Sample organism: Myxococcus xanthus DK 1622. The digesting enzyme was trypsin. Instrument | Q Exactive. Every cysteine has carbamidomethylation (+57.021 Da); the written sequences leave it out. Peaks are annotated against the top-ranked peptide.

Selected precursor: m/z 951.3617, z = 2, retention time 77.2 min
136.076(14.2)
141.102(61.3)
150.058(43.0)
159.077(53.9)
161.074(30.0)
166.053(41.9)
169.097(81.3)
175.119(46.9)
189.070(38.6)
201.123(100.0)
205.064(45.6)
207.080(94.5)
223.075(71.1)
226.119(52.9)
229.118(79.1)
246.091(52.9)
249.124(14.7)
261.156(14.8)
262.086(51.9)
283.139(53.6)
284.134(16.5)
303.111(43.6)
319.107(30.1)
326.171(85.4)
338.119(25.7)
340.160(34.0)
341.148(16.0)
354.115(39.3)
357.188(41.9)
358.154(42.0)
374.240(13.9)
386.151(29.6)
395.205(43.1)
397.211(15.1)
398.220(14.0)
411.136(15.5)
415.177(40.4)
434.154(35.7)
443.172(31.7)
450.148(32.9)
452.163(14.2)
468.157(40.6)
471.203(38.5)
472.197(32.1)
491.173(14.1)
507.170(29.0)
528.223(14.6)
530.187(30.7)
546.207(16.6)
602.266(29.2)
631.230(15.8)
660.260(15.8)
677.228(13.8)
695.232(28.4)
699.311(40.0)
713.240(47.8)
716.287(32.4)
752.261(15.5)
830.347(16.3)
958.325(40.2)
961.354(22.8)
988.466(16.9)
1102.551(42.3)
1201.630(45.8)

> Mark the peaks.
* 166.05 = y1
* 223.08 = y2
* 354.12 = y3
* 411.14 = y4
* 468.16 = y5
* 713.24 = y8
* 958.33 = y11
* 229.12 = b2
* 326.17 = b3
* 397.21 = b4
* 699.31 = b8
* 159.08 = y2-CH4SO
* 205.06 = y2-H2O
* 201.12 = a2
* 226.12 = int(PAG)
* 246.09 = int(GGM)
* 283.14 = int(PAGG)
* 303.11 = int(GGGM)
* 340.16 = int(PAGGG)
* 471.20 = int(PAGGGM)

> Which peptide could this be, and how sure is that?
DLPAGGGMGGMGGMGGMGGMGM(ox) - 90%; or DLPAGGGMGGMGGMGGMGGM(ox)GM - 5%